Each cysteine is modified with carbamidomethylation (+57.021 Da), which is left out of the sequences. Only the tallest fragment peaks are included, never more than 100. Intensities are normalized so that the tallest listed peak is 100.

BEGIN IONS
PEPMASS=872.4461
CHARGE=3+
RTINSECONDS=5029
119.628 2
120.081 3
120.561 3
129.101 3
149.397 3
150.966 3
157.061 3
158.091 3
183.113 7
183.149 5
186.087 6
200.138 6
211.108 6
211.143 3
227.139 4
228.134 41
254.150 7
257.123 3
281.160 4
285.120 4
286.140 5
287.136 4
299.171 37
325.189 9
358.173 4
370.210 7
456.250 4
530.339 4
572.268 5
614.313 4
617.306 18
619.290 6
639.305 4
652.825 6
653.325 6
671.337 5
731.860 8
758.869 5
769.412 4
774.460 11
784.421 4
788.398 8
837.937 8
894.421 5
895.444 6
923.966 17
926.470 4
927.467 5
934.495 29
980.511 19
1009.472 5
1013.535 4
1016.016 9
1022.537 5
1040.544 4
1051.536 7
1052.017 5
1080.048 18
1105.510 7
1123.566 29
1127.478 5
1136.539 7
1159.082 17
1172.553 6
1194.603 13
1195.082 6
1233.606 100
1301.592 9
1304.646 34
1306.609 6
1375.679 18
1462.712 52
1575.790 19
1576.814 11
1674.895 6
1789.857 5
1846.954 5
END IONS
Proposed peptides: {"LNAASGAALGDVISAAPSDCPFGGLRK": "99%"}
Formula: C112H183N33O37S
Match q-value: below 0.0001
Protein: Uncharacterized protein (TGME49_312420, S8EY22)
Organism: Toxoplasma gondii
Precursor neutral mass: 2614.316 Da
Assigned peaks: 530.339 -> y5, 774.460 -> y7, 934.495 -> y8, 1136.539 -> y10, 1233.606 -> y11, 617.306 -> y11^2, 1304.646 -> y12, 652.825 -> y12^2, 1375.679 -> y13, 1462.712 -> y14, 731.860 -> y14^2, 1575.790 -> y15, 788.398 -> y15^2, 837.937 -> y16^2, 895.444 -> y17^2, 923.966 -> y18^2, 980.511 -> y19^2, 1016.016 -> y20^2, 1051.536 -> y21^2, 1080.048 -> y22^2, 1123.566 -> y23^2, 1159.082 -> y24^2, 1194.603 -> y25^2, 228.134 -> b2, 299.171 -> b3, 370.210 -> b4, 769.412 -> b9, 1040.544 -> b12, 129.101 -> y1-18, 211.108 -> b2-17, 281.160 -> b3-18, 639.305 -> b8-17, 1022.537 -> b12-18, 200.138 -> a2, 158.091 -> int NA-28, 186.087 -> int NA, 257.123 -> int NAA, 286.140 -> int LGD, 287.136 -> int AASG, 120.081 -> immonium F, 653.325 -> y12^2 13C

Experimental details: The biological material was derived from Toxoplasma gondii ME49. Conditions of this sample: strain: ME49; extract: in-gel tryptic digest. enzyme=trypsin. Acquired on Orbitrap Eclipse.